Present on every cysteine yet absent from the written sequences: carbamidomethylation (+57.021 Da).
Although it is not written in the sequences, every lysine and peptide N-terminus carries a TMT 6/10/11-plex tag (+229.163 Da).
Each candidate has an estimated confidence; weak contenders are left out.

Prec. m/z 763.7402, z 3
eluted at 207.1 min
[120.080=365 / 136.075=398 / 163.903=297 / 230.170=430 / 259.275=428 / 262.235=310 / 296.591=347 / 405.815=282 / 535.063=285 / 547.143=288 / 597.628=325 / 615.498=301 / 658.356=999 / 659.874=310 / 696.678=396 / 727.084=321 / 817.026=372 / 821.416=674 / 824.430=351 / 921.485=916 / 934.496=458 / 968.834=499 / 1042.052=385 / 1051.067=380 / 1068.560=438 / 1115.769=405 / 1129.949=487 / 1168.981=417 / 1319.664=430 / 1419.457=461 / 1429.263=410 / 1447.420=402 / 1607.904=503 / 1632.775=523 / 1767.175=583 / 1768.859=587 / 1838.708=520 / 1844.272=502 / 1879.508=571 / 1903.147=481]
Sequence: LGEEYILSSFPFEDGK
Reliability: 90%
Could also be: none
Chemical formula: C101[13C]8H163N19[15N]2O32
Calculated monoisotopic mass: 2288.1982 Da
Share of listed intensity explained: 28%
Backbone bonds with an ion: 6 of 15
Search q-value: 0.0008
Protein: DUF4476 domain-containing protein (MGAL_10B066560, A0A8B6H7A5)
Residues: 107-122
Organism: Mytilus galloprovincialis
Peak identities:
658.356 b4
921.485 y6
821.416 b5
934.496 b6
1068.560 y7
230.170 cleaved tag
136.075 imm Y
120.080 imm F
824.430 y5

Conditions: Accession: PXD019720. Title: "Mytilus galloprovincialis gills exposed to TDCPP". organism=Mytilus galloprovincialis. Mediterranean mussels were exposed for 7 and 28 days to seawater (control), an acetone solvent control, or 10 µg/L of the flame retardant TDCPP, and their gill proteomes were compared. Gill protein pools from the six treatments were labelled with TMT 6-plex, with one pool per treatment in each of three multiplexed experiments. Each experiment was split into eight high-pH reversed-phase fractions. Proteins were proteolysed with trypsin. Instrument | LTQ Orbitrap Elite.